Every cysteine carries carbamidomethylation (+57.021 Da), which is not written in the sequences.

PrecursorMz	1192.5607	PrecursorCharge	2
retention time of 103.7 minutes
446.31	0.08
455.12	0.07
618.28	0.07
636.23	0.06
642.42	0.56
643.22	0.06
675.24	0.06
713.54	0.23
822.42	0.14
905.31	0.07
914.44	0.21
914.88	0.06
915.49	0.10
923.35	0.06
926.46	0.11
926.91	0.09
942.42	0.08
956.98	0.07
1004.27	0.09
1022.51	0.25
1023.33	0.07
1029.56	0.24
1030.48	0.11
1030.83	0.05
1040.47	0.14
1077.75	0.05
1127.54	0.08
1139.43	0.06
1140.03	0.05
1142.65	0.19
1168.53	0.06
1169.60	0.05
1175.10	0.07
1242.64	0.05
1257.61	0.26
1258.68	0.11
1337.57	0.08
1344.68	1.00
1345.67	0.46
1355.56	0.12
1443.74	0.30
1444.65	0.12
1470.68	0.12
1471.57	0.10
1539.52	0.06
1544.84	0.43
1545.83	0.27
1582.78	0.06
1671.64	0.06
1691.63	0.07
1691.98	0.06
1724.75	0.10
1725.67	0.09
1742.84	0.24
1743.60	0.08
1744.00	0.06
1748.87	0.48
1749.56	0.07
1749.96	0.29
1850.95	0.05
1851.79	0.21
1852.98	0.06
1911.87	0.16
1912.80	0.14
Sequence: SAADGAYGFTVSDLDSNAPVDLAK
ID confidence: 0.99
Monoisotopic mass: 2383.1179 Da; Precursor error: -4.7 ppm; Matched intensity: 79%; Backbone bonds with an ion: 13 of 23; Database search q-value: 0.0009; Source protein: Glutathione peroxidase (AB1Y20_004737, A0AB34IZM6); Organism: Prymnesium parvum; Measured neutral mass: 2383.107 Da; Specificity: one end was not made by the enzyme; Order not fixed by the main ion series: S1-A6, S16-N17, P19-V20, D21-K24
Marked peaks:
446.31 → y(4)
455.12 → b(6)-H2O
618.28 → b(7)-H2O
636.23 → b(7)
642.42 → y(6)
643.22 → y(6) isotope
675.24 → b(8)-H2O
713.54 → y(7) or y(14)-H2O^2+
822.42 → b(9)-H2O
914.44 → y(9)
923.35 → b(10)-H2O
1022.51 → b(11)-H2O
1023.33 → b(11)-H2O isotope
1029.56 → y(10)
1030.48 → y(10) isotope
1040.47 → b(11)
1127.54 → b(12)
1140.03 → y(23)-H2O^2+
1142.65 → y(11)
1242.64 → b(13)
1257.61 → y(12)
1258.68 → y(12) isotope
1337.57 → b(14)-H2O
1344.68 → y(13)
1345.67 → y(13) isotope
1355.56 → b(14)
1443.74 → y(14)
1444.65 → y(14) isotope
1470.68 → b(15)
1471.57 → b(15) isotope
1544.84 → y(15)
1545.83 → y(15) isotope
1671.64 → b(17)
1691.98 → y(16)
1724.75 → b(18)-H2O
1725.67 → b(18)-H2O isotope
1742.84 → b(18)
1748.87 → y(17)
1911.87 → y(18)
1912.80 → y(18) isotope

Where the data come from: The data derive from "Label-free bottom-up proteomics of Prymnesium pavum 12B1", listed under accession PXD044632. organism=Prymnesium parvum. The sample: strain: 12B1; material: lyophilized cell pellet; extract: tryptic peptides (urea/SDS lysate). Peptides were generated by digestion with trypsin. Spectra from Orbitrap Fusion, fragmentation method CID. Fragment m/z values are accurate only to about 0.5.